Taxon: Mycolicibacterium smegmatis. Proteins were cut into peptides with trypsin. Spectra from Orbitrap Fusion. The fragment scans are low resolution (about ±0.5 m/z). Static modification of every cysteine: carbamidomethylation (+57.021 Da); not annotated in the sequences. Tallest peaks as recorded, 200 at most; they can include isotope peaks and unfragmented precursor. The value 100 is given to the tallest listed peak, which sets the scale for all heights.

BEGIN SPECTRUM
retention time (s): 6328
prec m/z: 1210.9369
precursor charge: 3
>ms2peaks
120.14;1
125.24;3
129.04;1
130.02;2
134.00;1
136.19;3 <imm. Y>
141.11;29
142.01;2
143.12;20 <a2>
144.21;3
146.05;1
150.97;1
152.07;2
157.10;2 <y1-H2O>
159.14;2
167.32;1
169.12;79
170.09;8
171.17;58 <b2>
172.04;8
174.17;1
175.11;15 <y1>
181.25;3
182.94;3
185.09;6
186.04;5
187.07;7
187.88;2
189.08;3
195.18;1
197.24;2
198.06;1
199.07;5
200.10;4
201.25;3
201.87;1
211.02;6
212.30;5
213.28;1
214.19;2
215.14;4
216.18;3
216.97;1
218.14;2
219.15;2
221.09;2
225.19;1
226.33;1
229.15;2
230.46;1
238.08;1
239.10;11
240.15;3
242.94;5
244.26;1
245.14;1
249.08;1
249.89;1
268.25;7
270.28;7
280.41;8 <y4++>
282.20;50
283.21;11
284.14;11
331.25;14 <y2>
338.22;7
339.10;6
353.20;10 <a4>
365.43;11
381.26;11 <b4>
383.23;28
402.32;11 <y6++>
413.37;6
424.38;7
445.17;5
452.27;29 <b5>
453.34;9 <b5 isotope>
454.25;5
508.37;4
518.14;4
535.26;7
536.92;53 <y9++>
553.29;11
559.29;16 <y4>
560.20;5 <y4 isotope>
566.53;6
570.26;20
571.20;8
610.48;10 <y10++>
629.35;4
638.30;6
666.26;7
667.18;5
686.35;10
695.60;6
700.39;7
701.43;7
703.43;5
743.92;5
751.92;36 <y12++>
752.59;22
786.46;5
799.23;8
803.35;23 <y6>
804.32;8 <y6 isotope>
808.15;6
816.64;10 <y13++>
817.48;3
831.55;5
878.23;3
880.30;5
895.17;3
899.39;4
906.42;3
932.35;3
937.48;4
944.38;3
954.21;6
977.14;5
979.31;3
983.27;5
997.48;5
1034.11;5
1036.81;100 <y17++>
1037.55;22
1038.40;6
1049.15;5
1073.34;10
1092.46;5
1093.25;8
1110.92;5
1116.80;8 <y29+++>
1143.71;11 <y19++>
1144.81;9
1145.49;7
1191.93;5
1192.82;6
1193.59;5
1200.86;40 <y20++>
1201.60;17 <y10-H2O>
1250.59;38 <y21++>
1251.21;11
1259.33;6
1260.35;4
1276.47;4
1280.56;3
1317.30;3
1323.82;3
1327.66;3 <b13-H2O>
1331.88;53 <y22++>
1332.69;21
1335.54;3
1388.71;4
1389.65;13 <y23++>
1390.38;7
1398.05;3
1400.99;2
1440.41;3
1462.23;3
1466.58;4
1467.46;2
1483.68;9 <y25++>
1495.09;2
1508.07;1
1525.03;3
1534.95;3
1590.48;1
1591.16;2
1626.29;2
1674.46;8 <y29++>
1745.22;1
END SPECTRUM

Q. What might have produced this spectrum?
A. VAIPALTSTDYVNTIPTELEPWFPGDEDVERR (very strong, 99%)